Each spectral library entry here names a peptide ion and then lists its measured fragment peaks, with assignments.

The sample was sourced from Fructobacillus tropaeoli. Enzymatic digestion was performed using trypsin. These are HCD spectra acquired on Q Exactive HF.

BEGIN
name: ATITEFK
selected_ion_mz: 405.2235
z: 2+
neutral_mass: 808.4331
  748.3835 / 2
  738.4007 / 3 (y6)
  695.3146 / 2
  691.3568 / 2
  637.3555 / 18 (y5)
  624.2847 / 3
  524.2708 / 30 (y4)
  463.2533 / 2
  437.2118 / 3
  423.2252 / 8 (y3)
  415.2044 / 2
  414.3943 / 2
  378.1668 / 2 (internal TEF)
  344.1817 / 5 (internal ITE)
  326.1707 / 8 (internal ITE-H2O)
  322.1867 / 6
  303.7228 / 6
  296.1344 / 2
  294.1813 / 39 (y2)
  276.1703 / 5 (y2-H2O)
  268.1651 / 3 (b3-H2O)
  265.1169 / 5
  249.1232 / 2
  231.0976 / 9 (internal TE)
  229.1182 / 2
  215.1391 / 8 (internal TI)
  201.1232 / 24
  197.1283 / 10 (internal TI-H2O)
  187.1439 / 20 (internal TI-CO)
  185.1283 / 4
  175.1194 / 4
  173.0921 / 17 (b2)
  157.1337 / 8
  156.1015 / 4
  155.0812 / 3 (b2-H2O)
  147.1127 / 21 (y1)
  147.0439 / 3
  145.0971 / 36 (a2)
  141.1022 / 3
  136.0757 / 49
  130.0863 / 9 (y1-NH3)
  129.1023 / 18 (y1-H2O)
  127.0867 / 13
  127.0500 / 2
  120.0808 / 10 (imm. F)
  119.0490 / 4
  117.0661 / 2
  110.0713 / 6
  110.0604 / 10
  102.0554 / 7 (imm. E)
  100.0761 / 34
  100.0693 / 2
  91.0546 / 4
  88.0398 / 3
  86.0970 / 100 (imm. L/I)
  84.0813 / 14 (imm. K-NH3)
  84.0447 / 4 (imm. E-H2O)
  83.0608 / 8
  78.9639 / 2
  74.0607 / 14 (imm. T)
  72.0813 / 4
  70.0656 / 4
  69.0705 / 4
  56.0500 / 2
END
Probability: 0.99

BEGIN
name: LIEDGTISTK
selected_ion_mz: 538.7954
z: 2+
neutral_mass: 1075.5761
  850.4080 / 4 (y8)
  832.4016 / 1 (y8-H2O)
  740.3093 / 1
  721.3700 / 4 (y7)
  715.7926 / 2
  606.3444 / 5 (y6)
  523.8587 / 1
  508.6636 / 1
  498.2170 / 1
  469.2613 / 1
  464.7293 / 1
  448.2739 / 3 (y4)
  413.2167 / 1
  413.1595 / 1
  401.0968 / 1
  385.1344 / 3
  367.1238 / 2
  335.1920 / 10 (y3)
  303.7578 / 2
  303.7160 / 3
  274.1050 / 1 (internal DGT)
  248.1612 / 3 (y2)
  243.1340 / 2 (internal IE)
  229.1173 / 1
  227.1751 / 12 (b2)
  215.1398 / 2 (internal TI)
  199.1803 / 64 (a2)
  199.1488 / 2
  185.1283 / 2
  171.1492 / 6
  157.1333 / 2
  147.1128 / 3 (y1)
  143.0811 / 1
  133.0431 / 2
  129.1019 / 2 (y1-H2O)
  118.0863 / 2
  102.0554 / 4 (imm. E)
  86.0969 / 100 (imm. L/I)
  86.0883 / 1
  84.0815 / 2 (imm. K-NH3)
  74.4370 / 1
  72.0814 / 12
END
Probability: 0.99

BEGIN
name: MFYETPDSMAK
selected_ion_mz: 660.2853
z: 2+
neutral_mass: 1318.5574
  878.3993 / 2 (y8)
  749.3499 / 9 (y7)
  731.3378 / 1 (y7-H2O)
  715.2393 / 2
  648.3002 / 20 (y6)
  630.2946 / 1 (y6-H2O)
  601.3395 / 1
  600.3387 / 1
  551.2493 / 1 (y5)
  502.1967 / 3 (internal PDSMA)
  484.1863 / 1
  442.1812 / 5 (b3)
  440.1821 / 1 (internal FYE)
  436.2213 / 15 (y4)
  431.1618 / 2 (internal PDSM)
  413.1506 / 1
  403.1642 / 2
  401.1703 / 1
  394.1609 / 3 (internal YET)
  376.1511 / 2 (internal YET-H2O)
  349.1909 / 3 (y3)
  317.1414 / 1
  311.1371 / 4 (internal FY)
  303.7579 / 1
  303.7159 / 3
  300.1190 / 5 (internal PDS)
  293.1124 / 11 (internal YE)
  283.1434 / 10 (internal FY-CO)
  282.1089 / 2 (internal PDS-H2O)
  279.1504 / 2
  279.1159 / 30 (b2)
  276.0811 / 1
  265.1182 / 8 (internal YE-CO)
  251.1210 / 100 (a2)
  244.0925 / 6
  234.0948 / 1
  218.1494 / 6 (y2)
  213.0871 / 5 (internal PD)
  206.0996 / 27
  203.1176 / 1
  200.1389 / 1 (y2-H2O)
  177.1021 / 2
  175.1204 / 1
  147.1125 / 5 (y1)
  136.0876 / 1
  136.0756 / 31 (imm. Y)
  133.0603 / 4
  132.0804 / 5
  130.0862 / 2 (y1-NH3)
  130.0650 / 2
  129.1022 / 4 (y1-H2O)
  120.0808 / 19 (imm. F)
  104.0531 / 40 (imm. M)
  86.0968 / 3
  84.0813 / 2 (imm. K-NH3)
  84.0447 / 1 (imm. E-H2O)
  72.0812 / 1
  70.0657 / 6 (imm. P)
  61.0114 / 3
  56.0502 / 13
END
Probability: 0.99